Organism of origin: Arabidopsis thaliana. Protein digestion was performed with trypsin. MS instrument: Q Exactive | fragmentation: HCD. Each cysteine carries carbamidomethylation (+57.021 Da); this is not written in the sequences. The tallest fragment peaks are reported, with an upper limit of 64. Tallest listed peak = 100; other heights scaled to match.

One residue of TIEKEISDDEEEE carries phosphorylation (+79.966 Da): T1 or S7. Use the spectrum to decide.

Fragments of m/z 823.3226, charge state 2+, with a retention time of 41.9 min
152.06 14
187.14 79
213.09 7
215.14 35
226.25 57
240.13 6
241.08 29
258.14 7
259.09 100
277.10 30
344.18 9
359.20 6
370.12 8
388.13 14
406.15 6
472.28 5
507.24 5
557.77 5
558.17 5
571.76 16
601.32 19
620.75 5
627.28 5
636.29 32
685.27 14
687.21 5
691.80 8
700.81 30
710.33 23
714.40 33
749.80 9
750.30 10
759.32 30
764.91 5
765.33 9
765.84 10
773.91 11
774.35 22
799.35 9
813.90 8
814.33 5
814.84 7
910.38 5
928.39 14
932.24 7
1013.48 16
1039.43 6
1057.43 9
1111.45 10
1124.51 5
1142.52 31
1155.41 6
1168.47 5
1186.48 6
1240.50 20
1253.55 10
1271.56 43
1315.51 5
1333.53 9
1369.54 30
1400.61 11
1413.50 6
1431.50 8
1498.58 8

The modification sits at S7, so the peptide is TIEKEIS[+79.9663]DDEEEE. The ions b2 at 215.14, b5 at 601.32 and b6 at 714.40 fit S7 and not T1.

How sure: confident
Fragment assignments: 187.14: a2 | 215.14: b2 | 240.13: int EK-H2O | 258.14: int EK | 259.09: y2-H2O | 277.10: y2 | 344.18: b3 | 388.13: y3-H2O | 406.15: y3 | 472.28: b4 | 507.24: b9-H3PO4²⁺ | 571.76: b10-H3PO4²⁺ | 601.32: b5 | 620.75: b10²⁺ | 636.29: b11-H3PO4²⁺ | 685.27: b11²⁺ | 700.81: b12-H3PO4²⁺ | 714.40: b6 | 749.80: b12²⁺ | 750.30: b12²⁺ iso1 | 932.24: y7 | 1013.48: b9-H3PO4 | 1111.45: b9 | 1142.52: b10-H3PO4 | 1240.50: b10 | 1271.56: b11-H3PO4 | 1333.53: y11-H3PO4 | 1369.54: b11 | 1400.61: b12-H3PO4 | 1413.50: y11-H2O | 1431.50: y11 | 1498.58: b12